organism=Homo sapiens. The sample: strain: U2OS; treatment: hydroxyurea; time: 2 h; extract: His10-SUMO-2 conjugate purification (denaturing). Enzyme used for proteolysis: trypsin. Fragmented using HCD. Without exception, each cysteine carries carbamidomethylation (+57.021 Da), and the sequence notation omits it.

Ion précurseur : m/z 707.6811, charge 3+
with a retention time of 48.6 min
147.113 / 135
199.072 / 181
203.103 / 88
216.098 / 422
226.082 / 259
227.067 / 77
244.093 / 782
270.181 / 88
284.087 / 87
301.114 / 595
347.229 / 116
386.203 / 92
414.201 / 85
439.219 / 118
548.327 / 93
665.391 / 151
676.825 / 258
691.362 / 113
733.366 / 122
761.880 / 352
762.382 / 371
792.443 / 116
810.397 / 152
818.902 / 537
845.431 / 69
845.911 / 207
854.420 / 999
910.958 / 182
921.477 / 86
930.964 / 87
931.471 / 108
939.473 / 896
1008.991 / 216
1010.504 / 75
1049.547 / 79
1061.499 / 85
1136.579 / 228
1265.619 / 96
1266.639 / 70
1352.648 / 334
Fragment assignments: 147.11 y1 +K | 347.23 y3 +SI | 792.44 y7 | 921.48 y8 +E | 1049.55 y9 +Q | 1136.58 y10 +S | 1265.62 y11 +E | 1352.65 y12 +S | 676.83 y12²⁺ | 733.37 y13²⁺ +L | 761.88 y14²⁺ +G | 818.90 y15²⁺ +N | 854.42 y16²⁺ +A | 910.96 y17²⁺ +L | 939.47 y18²⁺ +G | 244.09 b2 +NE | 301.11 b3 +G | 414.20 b4 +L | 845.91 y16-NH3²⁺ | 930.96 y18-NH3²⁺ | 226.08 b2-H2O | 227.07 b2-NH3 | 284.09 b3-NH3 | 216.10 a2 | 386.20 a4 | 762.38 y14²⁺ isotope | 931.47 y18-NH3²⁺ isotope
Candidate peptides:
- NEGLANGLSESQESRMASIK (0.99)
Mods: none
Chemical formula: C85H145N27O34S
Precursor error: +2.2 ppm
Bond coverage: 14 of 19
From protein: Zinc finger protein 608 (ZNF608, Q9ULD9)
Residues: 861-880
Protein's organism: Homo sapiens
Precursor neutral mass: 2120.021 Da
Order taken from the database: N1-E2, S14-A17, S18-I19